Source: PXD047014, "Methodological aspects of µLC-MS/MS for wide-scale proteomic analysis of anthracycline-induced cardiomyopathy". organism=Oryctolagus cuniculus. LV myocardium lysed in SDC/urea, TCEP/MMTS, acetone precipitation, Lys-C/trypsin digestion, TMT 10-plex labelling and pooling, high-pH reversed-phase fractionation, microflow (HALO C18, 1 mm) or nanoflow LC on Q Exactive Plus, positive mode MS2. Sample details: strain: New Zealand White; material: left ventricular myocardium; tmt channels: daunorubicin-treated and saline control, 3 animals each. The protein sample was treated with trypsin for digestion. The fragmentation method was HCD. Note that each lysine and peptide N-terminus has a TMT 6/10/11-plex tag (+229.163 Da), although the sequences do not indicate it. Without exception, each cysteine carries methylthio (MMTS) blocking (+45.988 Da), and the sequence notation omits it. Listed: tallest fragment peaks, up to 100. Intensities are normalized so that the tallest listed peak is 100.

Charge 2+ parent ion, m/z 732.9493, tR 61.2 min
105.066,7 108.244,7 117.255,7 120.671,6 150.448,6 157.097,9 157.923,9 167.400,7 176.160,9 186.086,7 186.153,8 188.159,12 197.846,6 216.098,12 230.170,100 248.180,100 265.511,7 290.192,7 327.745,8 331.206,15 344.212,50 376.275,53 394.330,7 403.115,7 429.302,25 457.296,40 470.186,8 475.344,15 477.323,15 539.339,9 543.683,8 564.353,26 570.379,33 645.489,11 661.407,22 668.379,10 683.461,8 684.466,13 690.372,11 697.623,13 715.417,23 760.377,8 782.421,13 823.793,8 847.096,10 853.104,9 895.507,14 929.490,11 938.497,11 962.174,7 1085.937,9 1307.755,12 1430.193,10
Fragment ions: cleaved tag 230.17 | b1 344.21 | y1 376.28 | a2 429.30 | b2 457.30 | y2 539.34 | b3 570.38 | y3 668.38 | b4 683.46 | y4 782.42 | y5 895.51
Shortlist:
- NIILNEYK (very strong)
Modified residues: only the fixed ones
Monoisotopic mass: 1463.8754 Da
Precursor error: +5.9 ppm
Matched intensity: 40%
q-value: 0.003
Protein: Polyribonucleotide nucleotidyltransferase 1, mitochondrial (PNPT1, G1SRY1)
Organism: Oryctolagus cuniculus
Neutral mass: 1463.884 Da
Order taken from the database: none